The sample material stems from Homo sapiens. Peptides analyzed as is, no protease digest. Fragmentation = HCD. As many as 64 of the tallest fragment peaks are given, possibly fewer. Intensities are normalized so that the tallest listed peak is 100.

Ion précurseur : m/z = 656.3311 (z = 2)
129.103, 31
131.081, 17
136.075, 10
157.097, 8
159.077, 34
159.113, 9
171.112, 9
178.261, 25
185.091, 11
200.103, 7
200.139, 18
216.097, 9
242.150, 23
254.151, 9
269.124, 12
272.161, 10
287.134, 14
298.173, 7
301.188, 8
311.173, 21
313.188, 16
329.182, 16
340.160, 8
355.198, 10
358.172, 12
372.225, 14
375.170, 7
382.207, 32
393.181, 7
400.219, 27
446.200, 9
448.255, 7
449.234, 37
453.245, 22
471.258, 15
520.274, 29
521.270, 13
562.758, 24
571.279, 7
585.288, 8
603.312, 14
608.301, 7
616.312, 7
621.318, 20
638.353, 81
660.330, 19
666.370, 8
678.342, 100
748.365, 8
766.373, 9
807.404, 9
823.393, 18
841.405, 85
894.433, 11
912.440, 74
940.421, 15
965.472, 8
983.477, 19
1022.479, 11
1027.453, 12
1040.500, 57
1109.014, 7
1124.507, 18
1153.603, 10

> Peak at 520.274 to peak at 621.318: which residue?
It works out to 101.044, which fits threonine (T) (residue mass 101.048).

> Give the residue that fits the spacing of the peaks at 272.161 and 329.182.
The gap equals 57.021 and corresponds to glycine (G), which has a residue mass of 57.021.

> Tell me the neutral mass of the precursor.
Take the m/z, subtract 1.00728, multiply what remains by 2, and you get 1310.648 Da.

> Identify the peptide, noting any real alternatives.
SALGAAYGTAKSGTG (99%)

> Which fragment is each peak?
131.08 [a_2], 136.08 [imm. Y], 159.08 [b_2], 171.11 [internal-LG], 200.10 [internal-GAA], 200.14 [internal-AK], 216.10 [y_3-H2O], 242.15 [internal-ALG], 254.15 [b_3-H2O], 272.16 [b_3], 301.19 [a_4], 311.17 [b_4-H2O], 313.19 [internal-ALGA], 329.18 [b_4], 372.23 [a_5], 382.21 [b_5-H2O], 400.22 [b_5], 449.23 [y_5], 453.25 [b_6-H2O], 471.26 [b_6], 520.27 [y_6], 603.31 [y_7-H2O], 616.31 [b_7-H2O], 621.32 [y_7], 660.33 [y_8-H2O], 678.34 [y_8], 823.39 [y_9-H2O], 841.41 [y_9], 894.43 [y_10-H2O], 912.44 [y_10], 965.47 [y_11-H2O], 983.48 [y_11], 1022.48 [y_12-H2O], 1040.50 [y_12]